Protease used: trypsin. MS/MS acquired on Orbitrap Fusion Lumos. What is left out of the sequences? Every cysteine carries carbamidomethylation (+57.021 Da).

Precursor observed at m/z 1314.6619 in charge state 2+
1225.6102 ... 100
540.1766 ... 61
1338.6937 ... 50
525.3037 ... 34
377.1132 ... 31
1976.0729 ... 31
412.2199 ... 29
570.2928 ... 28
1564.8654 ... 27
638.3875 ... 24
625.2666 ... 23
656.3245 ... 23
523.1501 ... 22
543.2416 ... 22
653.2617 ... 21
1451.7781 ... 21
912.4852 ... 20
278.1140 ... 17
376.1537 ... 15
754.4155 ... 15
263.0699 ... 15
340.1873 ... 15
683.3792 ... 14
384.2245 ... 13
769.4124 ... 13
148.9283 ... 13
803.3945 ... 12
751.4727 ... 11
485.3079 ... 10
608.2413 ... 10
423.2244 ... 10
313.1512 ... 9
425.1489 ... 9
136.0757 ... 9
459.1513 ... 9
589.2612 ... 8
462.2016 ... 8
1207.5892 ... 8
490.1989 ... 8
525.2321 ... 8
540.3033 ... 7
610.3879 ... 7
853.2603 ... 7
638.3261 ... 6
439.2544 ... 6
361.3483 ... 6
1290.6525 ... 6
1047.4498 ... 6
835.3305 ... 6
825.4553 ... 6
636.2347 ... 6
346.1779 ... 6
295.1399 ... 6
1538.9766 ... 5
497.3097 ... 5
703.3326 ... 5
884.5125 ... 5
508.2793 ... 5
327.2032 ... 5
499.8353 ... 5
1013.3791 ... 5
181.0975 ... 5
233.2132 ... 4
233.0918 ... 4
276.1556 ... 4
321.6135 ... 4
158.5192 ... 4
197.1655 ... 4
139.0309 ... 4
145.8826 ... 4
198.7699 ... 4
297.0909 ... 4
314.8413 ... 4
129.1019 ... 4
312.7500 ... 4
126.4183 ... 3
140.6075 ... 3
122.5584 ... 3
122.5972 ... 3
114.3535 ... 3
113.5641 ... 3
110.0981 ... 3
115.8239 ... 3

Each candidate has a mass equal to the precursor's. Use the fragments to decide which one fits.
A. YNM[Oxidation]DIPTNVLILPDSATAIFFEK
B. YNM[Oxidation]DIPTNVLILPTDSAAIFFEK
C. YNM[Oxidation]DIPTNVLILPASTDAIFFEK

Pick B, YNM[Oxidation]DIPTNVLILPTDSAAIFFEK. Counting the matched b and y ions gives 15 for A, 17 for B and 15 for C.

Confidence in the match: almost certain, 99%
Fragment assignments: 129.10 [y1-18] | 136.08 [Imm-Y] | 263.07 [internal M[Oxidation]D] | 276.16 [y2] | 278.11 [b2] | 295.14 [internal PTN-18] | 313.15 [internal PTN] | 327.20 [internal NVL] | 376.15 [internal M[Oxidation]DI] | 377.11 [internal NM[Oxidation]D] | 412.22 [internal PTNV] | 423.22 [y3] | 425.15 [b3] | 490.20 [internal NM[Oxidation]DI] | 523.15 [b4-17] | 525.30 [internal PTNVL] | 540.18 [b4] | 543.24 [internal PTDSAA] | 570.29 [y4] | 589.26 [b5-64] | 625.27 [a5] | 636.23 [b5-17] | 638.39 [internal PTNVLI] | 653.26 [b5] | 683.38 [y5] | 754.42 [y6] | 825.46 [y7] | 912.49 [y8] | 1047.45 [b9-17] | 1225.61 [y11] | 1290.65 [b11] | 1338.69 [y12] | 1451.78 [y13] | 1564.87 [y14] | 1976.07 [y18]